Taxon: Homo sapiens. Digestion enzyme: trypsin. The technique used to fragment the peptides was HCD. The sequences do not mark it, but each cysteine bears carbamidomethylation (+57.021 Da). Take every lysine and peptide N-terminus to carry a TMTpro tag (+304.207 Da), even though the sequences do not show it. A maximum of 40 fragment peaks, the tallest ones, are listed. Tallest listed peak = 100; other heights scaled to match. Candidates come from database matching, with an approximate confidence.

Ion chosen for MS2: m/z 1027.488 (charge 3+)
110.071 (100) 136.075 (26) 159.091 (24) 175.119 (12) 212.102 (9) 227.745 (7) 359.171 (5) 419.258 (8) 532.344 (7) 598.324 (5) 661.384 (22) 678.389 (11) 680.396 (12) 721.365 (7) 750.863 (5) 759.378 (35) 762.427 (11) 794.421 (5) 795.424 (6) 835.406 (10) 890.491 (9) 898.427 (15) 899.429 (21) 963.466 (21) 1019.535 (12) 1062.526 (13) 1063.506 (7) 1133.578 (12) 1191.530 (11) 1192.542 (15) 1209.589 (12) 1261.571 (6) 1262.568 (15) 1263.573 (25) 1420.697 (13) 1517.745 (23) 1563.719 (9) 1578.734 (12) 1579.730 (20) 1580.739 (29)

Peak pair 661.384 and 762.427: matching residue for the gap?
Spacing 101.043 -> threonine (T), residue mass 101.048.

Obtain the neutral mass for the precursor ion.
3079.442 Da. Working: subtract the proton mass 1.00728 from the m/z, then multiply by 3.

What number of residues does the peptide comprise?
Peptide length = 24 residues.

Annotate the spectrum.
- 175.12: y1
- 721.37: y6
- 835.41: y7
- 963.47: y8
- 1062.53: y9
- 1209.59: y10
- 1420.70: y12
- 1517.75: y13
- 759.38: y13++
- 419.26: b1
- 532.34: b2
- 661.38: b3
- 762.43: b4
- 890.49: b5
- 1019.54: b6
- 1133.58: b8
- 1563.72: b11
- 750.86: y13-NH3++
- 212.10: int PN
- 359.17: int PNF
- 159.09: W immonium

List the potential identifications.
1. NLETQEGGWDEPPNFVQNSMQLSR [90%]

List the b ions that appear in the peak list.
b1, b2, b3, b4, b5, b6, b8 and b11.